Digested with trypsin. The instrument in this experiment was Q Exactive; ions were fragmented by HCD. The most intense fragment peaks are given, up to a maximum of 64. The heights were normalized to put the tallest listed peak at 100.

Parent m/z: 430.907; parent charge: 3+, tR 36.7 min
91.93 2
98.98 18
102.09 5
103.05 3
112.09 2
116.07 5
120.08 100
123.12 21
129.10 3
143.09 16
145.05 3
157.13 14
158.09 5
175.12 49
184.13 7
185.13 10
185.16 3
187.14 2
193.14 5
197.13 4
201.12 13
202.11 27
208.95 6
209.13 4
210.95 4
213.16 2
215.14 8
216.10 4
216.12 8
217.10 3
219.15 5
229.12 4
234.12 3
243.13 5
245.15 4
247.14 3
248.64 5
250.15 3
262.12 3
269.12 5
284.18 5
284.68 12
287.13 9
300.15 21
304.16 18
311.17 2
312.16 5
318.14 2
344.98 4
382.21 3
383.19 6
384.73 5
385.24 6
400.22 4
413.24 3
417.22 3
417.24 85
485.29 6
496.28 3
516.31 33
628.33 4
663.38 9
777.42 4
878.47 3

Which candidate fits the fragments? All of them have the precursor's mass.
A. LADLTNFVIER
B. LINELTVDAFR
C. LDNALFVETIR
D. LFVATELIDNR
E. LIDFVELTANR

A, which is LADLTNFVIER. Matching the b and y ions to the spectrum gives 12 for A, 2 for B, 2 for C, 1 for D and 1 for E.

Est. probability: 99%
Assigned peaks: y1 (175.12) | y2 (304.16) | y3 (417.24) | y3^2 (209.13) | y4 (516.31) | y5 (663.38) | y6 (777.42) | y7 (878.47) | b2 (185.13) | b3 (300.15) | b4 (413.24) | b6 (628.33) | y1-NH3 (158.09) | y2-NH3 (287.13) | y3-NH3 (400.22) | a2 (157.13) | a4 (385.24) | int. VI-CO (185.16) | int. LT-CO (187.14) | int. LT-H2O (197.13) | int. DL-CO (201.12) | int. VI (213.16) | int. LT (215.14) | int. TN (216.10) | int. FV-CO (219.15) | int. DL (229.12) | int. NF-CO (234.12) | int. IE (243.13) | int. FV (247.14) | int. NF (262.12) | imm(R-NH3) (112.09) | imm(F) (120.08)